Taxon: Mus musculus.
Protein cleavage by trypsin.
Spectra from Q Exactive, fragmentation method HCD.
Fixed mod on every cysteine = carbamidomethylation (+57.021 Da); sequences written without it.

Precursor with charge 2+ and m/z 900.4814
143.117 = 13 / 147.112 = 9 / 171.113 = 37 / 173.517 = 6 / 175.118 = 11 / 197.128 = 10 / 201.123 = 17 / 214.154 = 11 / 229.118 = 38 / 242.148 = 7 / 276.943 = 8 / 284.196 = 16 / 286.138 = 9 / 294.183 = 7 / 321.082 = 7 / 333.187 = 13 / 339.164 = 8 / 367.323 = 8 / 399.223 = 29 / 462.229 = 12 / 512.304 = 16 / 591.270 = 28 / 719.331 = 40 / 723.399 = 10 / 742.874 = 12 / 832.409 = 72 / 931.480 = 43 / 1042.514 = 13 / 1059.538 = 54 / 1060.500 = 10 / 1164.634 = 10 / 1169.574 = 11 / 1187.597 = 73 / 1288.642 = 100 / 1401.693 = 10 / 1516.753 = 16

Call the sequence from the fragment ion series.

Neutral precursor mass: 1798.948 Da, from m/z 900.4814 at charge 2+.

The y series is read from the C-terminus and starts from water plus a proton (19.018):
y1 175.118: +156.100 = R
y3 333.187: +158.069 = a mass that would fit A + S, or G + T
y4 462.229: +129.042 = E
y5 591.270: +129.041 = E
y6 719.331: +128.061 = Q
y7 832.409: +113.078 = L/I
y8 931.480: +99.071 = V
y9 1059.538: +128.058 = Q
y10 1187.597: +128.059 = Q
y11 1288.642: +101.045 = T
y13 1516.753: +228.111 = a mass that would fit D + L/I, or E + V, or M + P
From the end of the y ladder to the whole peptide (MH+): 283.20 = a gap of unknown composition

In the b series, reading runs from the N-terminus and begins at a proton (1.007):
b2 171.113: +170.106 = a mass that would fit A + V, or G + L/I
b3 284.196: +113.083 = L/I
b4 399.223: +115.027 = D
b5 512.304: +113.081 = L/I

Putting the steps together: <gap 170.106>LDLTQQVLQEE<gap 158.069>R. This is not a full sequence. L = Leu or Ile.

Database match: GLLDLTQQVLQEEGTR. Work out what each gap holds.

- GL: calculated 170.106, observed 170.106
- GT: calculated 158.069, observed 158.069
Its calculated mass is 1798.942 Da, and the precursor gives 1798.948.

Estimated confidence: 99%
Peak assignments: a2 (143.12), b2 (171.11), y1 (175.12), internal LD-CO (201.12), internal LQ-CO (214.15), internal LD (229.12), internal LQ (242.15), b3 (284.20), y3 (333.19), b4 (399.22), y4 (462.23), b5 (512.30), y5 (591.27), y6 (719.33), b7-H2O (723.40), y7 (832.41), y8 (931.48), y9-NH3 (1042.51), y9 (1059.54), y10 (1187.60), y11 (1288.64), y13 (1516.75)